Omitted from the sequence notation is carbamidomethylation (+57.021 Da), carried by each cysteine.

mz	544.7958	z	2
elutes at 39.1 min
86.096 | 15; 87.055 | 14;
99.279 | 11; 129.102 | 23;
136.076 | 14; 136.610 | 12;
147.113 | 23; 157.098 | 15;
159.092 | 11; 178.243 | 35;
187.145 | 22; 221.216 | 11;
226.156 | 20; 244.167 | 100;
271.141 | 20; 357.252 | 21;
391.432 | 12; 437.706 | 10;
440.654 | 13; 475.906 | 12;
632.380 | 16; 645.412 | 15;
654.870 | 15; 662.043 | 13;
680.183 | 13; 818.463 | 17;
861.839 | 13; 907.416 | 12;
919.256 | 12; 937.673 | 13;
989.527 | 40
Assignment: VGNWQFIPK - 99%
Mods: none
Molecular formula: C53H77N13O12
Mass error: -4.1 ppm
Cleavages seen: 7 of 8
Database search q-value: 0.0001
Precursor neutral mass: 1087.577 Da
Order not shown by the fragments: Q5-F6
Interpreted peaks: y1+ = 147.113; y2+ = 244.167; y3+ = 357.252; y5+ = 632.380; y6+ = 818.463; y8+ = 989.527; b2+ = 157.098; b3+ = 271.141; y2-H2O+ = 226.156; a2+ = 129.102; imm(L/I) = 86.096; imm(N) = 87.055; imm(W) = 159.092

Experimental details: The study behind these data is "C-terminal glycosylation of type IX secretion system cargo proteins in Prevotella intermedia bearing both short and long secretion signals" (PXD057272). This one is from Prevotella intermedia ATCC 25611 = DSM 20706. The study characterises C-terminal glycosylation and signal cleavage of type IX secretion system cargo proteins in Prevotella intermedia, which carry short or long C-terminal signal domains. Membrane and outer membrane vesicle fractions were partially deglycosylated, separated by SDS-PAGE into gel segments and analysed by LC-MS/MS; culture fluid proteins below 10 kDa were analysed to locate cleavage sites. Sample conditions: strain: ATCC 25611; medium: brain-heart infusion and tryptic soy broth with hemin, vitamin K and cysteine; time: 24 h growth. The proteins underwent trypsin digestion. Recorded on Orbitrap Fusion Lumos.